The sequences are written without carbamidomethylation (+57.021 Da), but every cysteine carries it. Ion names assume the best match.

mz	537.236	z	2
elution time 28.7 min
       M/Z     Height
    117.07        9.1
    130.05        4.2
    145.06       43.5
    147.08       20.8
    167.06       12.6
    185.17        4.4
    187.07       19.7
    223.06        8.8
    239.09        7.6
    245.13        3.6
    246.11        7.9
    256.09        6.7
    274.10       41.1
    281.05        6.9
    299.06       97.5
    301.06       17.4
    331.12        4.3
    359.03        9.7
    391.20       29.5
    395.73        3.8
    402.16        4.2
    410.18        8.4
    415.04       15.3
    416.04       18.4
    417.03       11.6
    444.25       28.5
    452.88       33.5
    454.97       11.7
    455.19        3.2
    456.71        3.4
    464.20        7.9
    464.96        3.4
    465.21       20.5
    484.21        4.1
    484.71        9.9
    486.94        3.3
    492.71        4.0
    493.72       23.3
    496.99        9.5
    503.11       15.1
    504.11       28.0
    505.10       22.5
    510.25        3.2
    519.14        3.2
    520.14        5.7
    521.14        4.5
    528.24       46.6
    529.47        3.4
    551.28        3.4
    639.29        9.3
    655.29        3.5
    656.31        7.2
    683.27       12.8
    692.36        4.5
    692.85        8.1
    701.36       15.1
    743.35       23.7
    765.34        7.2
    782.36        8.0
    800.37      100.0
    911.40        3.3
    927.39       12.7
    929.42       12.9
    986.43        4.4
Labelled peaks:
a2: 117.07
b2: 145.06
y2: 147.08
internal GE: 187.07
internal PF: 245.13
a3: 246.11
b3-H2O: 256.09
b3: 274.10
b4: 331.12
y4: 391.20
internal EGSQ: 402.16
internal GSQH: 410.18
b9-H2O++: 455.19
b9++: 464.20
y9++: 465.21
b10-NH3++: 484.21
y10-H2O++: 484.71
b10++: 492.71
y10++: 493.72
p-H2O++: 528.24
y6-NH3: 639.29
y6: 656.31
b7: 683.27
y7: 743.35
y8-H2O: 782.36
y8: 800.37
y9-H2O: 911.40
b9: 927.39
y9: 929.42
y10: 986.43
Peptide: SGEGSQHPFGA
ID confidence: 0.99
Modifications: none
Matched intensity: 54%
Protein match: Protein Hikeshi (HIKESHI, Q53FT3)
Location: 89-99
Organism: Homo sapiens
Residues whose order the peaks leave open: Q6-H7, P8-F9

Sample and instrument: Sample: Homo sapiens. Fragmentation by HCD.